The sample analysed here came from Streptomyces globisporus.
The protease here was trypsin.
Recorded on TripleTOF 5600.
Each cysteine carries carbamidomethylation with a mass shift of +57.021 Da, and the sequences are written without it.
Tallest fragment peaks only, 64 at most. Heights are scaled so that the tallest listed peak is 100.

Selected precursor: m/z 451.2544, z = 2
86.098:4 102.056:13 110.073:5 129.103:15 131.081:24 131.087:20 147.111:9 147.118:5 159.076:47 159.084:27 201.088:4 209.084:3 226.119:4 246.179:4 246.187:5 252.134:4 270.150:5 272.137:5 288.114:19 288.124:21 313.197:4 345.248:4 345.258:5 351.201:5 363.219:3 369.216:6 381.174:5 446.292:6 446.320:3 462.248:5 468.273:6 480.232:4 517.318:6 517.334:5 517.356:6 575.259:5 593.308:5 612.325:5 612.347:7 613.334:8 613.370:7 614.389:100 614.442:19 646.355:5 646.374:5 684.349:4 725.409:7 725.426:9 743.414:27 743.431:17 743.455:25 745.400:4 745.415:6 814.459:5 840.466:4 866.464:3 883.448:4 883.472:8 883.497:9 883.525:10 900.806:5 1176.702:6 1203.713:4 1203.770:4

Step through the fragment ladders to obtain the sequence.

In neutral form, the 2+ precursor at m/z 451.2544 has a mass of 900.494 Da.

In the y series, reading runs from the C-terminus and begins at water plus a proton (19.018):
y1 147.111: +128.093 = K
y2 246.179: +99.068 = V
y3 345.248: +99.069 = V
y4 446.292: +101.044 = T
y5 517.334: +71.042 = A
y6 614.389: +97.055 = P
y7 743.431: +129.042 = E
y8 814.459: +71.028 = A
MH+ - last y ion: 87.04 = S

Take a proton (1.007) as the start and read the b series from the N-terminus:
b2 159.076: +158.069 = tentatively A + S, or G + T, order unknown
b3 288.124: +129.048 = E

The matched peptide is SAEPATVVK, calculated mass 900.492 Da.

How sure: secure, 99%
Peak labels: [(614.389, "y6"), (159.076, "b2"), (131.081, "a2"), (288.124, "b3"), (743.431, "y7"), (129.103, "y1-H2O"), (102.056, "Imm-E"), (725.426, "y7-H2O"), (147.111, "y1"), (446.292, "y4"), (814.459, "y8"), (517.334, "y5"), (246.179, "y2"), (345.248, "y3"), (363.219, "y7-H2O++")]